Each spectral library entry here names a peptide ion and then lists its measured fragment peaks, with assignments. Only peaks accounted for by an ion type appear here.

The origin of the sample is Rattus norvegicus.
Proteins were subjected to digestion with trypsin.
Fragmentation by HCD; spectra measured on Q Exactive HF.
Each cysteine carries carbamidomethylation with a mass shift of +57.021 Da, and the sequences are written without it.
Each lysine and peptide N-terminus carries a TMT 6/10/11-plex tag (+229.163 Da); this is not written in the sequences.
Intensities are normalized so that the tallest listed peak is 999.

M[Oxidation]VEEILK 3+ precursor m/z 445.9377
847.442 : 65 b5
734.360 : 302 b4
670.360 : 154 b4-CH4SO
605.319 : 115 b3
489.361 : 518 y2
476.274 : 155 b2
377.204 : 85 b1
376.276 : 999 y1
230.171 : 437 intact tag
102.056 : 159 imm E
Reliability: high, 99%

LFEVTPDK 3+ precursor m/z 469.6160
718.435 : 420 b4
619.367 : 855 b3
588.357 : 649 y3
491.303 : 437 y2
490.326 : 182 b2
376.276 : 999 y1
343.255 : 260 b1
294.682 : 424 y3++
230.171 : 392 intact tag
120.081 : 645 imm F
102.055 : 190 imm E
Reliability: high, 99%

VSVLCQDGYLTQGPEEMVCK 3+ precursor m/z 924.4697
1593.816 : 94 b12
1465.766 : 84 b11
1407.681 : 200 y10
1364.709 : 229 b10
1306.633 : 106 y9
1289.605 : 138 y9-NH3
1251.627 : 494 b9
1223.635 : 122 a9
1178.578 : 779 y8
1121.556 : 523 y7
1088.562 : 591 b8
1031.542 : 291 b7
916.514 : 178 b6
895.461 : 244 y5
788.455 : 322 b5
766.417 : 453 y4
635.376 : 560 y3
628.424 : 587 b4
589.790 : 84 y8++
561.281 : 228 y7++
536.307 : 999 y2
515.340 : 251 b3
413.168 : 94 internal GPEE
376.276 : 389 y1
356.146 : 166 internal PEE
329.239 : 112 b1
284.125 : 99 internal GPE
230.171 : 190 intact tag
230.115 : 81 internal TQ
227.103 : 156 internal PE
215.140 : 88 internal LT
136.076 : 753 imm Y
Reliability: high, 99%